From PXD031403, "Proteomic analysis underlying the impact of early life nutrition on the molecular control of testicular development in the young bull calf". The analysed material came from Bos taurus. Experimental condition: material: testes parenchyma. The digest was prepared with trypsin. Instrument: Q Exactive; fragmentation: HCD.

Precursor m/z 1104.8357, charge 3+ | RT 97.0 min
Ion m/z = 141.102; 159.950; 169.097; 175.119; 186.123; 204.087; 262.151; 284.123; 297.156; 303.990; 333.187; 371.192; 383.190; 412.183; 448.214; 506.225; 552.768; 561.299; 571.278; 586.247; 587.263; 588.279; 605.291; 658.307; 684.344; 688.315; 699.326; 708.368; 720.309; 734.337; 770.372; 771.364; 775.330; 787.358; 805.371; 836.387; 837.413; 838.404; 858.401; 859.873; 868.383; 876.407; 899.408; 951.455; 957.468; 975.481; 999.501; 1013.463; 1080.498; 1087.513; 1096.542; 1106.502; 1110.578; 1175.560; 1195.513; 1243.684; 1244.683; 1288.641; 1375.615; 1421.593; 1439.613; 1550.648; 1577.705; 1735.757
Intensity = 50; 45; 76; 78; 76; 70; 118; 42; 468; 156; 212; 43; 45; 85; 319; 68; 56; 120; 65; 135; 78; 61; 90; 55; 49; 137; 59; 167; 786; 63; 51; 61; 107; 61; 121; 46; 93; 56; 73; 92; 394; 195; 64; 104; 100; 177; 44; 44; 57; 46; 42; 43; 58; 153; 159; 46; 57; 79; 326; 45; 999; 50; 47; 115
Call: FTEQVEAAVEALSSDPAQPM[+15.9949]DENEFIDASR (0.99)
Modifications: oxidation on M20 | Error: +2.3 ppm | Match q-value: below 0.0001 | From protein: Catenin alpha-1 (CTNNA1, Q3MHM6) | Precursor neutral mass: 3311.485 Da
Identified fragments:
y1	175.119
y2	262.151
y3	333.187
y4	448.214
y5	561.299
y6	708.368
y7	837.413
y8	951.455
y9	1080.498
y10	1195.513
y12	1439.613
y12^2	720.309
y15	1735.757
y15^2	868.383
b4	506.225
b5	605.291
b6	734.337
b7	805.371
b8	876.407
b9	975.481
b11	1175.560
b12	1288.641
y12-CH4SO	1375.615
y12-H2O	1421.593
y13-NH3	1550.648
y13-H2O^2	775.330
y15-CH4SO^2	836.387
y15-NH3^2	859.873
b7-H2O	787.358
b8-H2O	858.401
b9-H2O	957.468
internal PA-CO	141.102
internal PA	169.097
internal DPA	284.123
internal PAQ	297.156
internal VEAA	371.192
internal DPAQ	412.183